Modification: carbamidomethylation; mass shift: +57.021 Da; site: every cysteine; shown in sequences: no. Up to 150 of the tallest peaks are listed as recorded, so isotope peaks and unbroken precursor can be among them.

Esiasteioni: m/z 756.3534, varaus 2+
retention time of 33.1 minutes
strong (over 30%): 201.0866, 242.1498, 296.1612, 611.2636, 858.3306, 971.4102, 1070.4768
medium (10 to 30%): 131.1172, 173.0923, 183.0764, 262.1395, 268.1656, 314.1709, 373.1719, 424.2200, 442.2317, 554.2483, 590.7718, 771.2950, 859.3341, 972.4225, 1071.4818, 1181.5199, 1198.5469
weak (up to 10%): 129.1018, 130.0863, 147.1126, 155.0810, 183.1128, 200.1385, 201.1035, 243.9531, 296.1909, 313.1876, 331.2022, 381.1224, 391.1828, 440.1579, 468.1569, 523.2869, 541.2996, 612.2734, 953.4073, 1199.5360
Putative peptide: EAIQVISCGYEDK - secure, 99%
Modifications: only the fixed ones
Cleavages seen: 11 of 12
Residues whose order the peaks leave open: E1-A2
Peak assignments: 147.1126: y1 | 262.1395: y2 | 391.1828: y3 | 554.2483: y4 | 611.2636: y5 | 771.2950: y6 | 858.3306: y7 | 971.4102: y8 | 1070.4768: y9 | 1198.5469: y10 | 201.0866: b2 | 314.1709: b3 | 442.2317: b4 | 541.2996: b5 | 129.1018: y1-18 | 130.0863: y1-17 | 373.1719: y3-18 | 953.4073: y8-18 | 1181.5199: y10-17 | 590.7718: y10-18^2+ | 183.0764: b2-18 | 296.1612: b3-18 | 424.2200: b4-18 | 523.2869: b5-18 | 173.0923: a2 | 242.1498: internal IQ | 313.1876: internal AIQ | 381.1224: internal CGY | 468.1569: internal SCGY | 859.3341: y7 M+1 | 1071.4818: y9 M+1

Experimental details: The sample was prepared from Arabidopsis thaliana. The sample: material: seedlings; genotype: expressing LTi6b-GFP; treatment: control bait LTi6b-GFP; time: 10 days old; extract: GFP-Trap immunoprecipitation, on-bead trypsin digest. Protein cleavage by trypsin. Acquired on Q Exactive with HCD.